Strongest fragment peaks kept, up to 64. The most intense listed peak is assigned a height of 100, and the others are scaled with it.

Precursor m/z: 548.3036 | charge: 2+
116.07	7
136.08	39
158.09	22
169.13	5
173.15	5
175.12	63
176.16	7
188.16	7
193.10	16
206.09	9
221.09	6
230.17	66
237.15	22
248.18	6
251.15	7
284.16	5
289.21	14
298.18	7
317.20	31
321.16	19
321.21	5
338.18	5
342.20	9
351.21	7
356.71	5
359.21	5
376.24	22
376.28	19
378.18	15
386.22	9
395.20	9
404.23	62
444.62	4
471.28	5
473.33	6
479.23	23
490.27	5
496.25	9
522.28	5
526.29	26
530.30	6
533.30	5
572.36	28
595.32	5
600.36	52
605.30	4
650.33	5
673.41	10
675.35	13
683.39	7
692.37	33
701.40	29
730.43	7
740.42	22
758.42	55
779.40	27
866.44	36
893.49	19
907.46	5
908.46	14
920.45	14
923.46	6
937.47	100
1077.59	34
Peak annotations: 175.12: y1 | 338.18: y2 | 395.20: y3 | 496.25: y4 | 595.32: y5 | 692.37: y6 | 779.40: y7 | 317.20: b1 | 404.23: b2 | 600.36: b4 | 701.40: b5 | 758.42: b6 | 158.09: y1-NH3 | 321.16: y2-NH3 | 378.18: y3-NH3 | 479.23: y4-NH3 | 675.35: y6-NH3 | 386.22: b2-H2O | 683.39: b5-H2O | 740.42: b6-H2O | 289.21: a1 | 376.24: a2 | 572.36: a4 | 673.41: a5 | 730.43: a6 | 193.10: internal GY-CO | 221.09: internal GY | 284.16: internal SPV | 298.18: internal PVT | 136.08: immonium Y | 230.17: whole tag
Proposed peptides:
#1 [+229.1629]-SSPVTGYR (confident, 99%)
Molecular formula: C45[13C]4H79N12[15N]O15; Precursor mass error: +0.3 ppm; Backbone bonds with an ion: 7 of 7; Peptide ends: one end was not made by the enzyme; Order not fixed by the main ion series: none

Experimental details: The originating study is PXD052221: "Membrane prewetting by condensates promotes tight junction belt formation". The sample originates from Canis lupus familiaris. Sample conditions: strain: MDCK-II. Protease for the digest: trypsin. Data were collected on Orbitrap Fusion Lumos.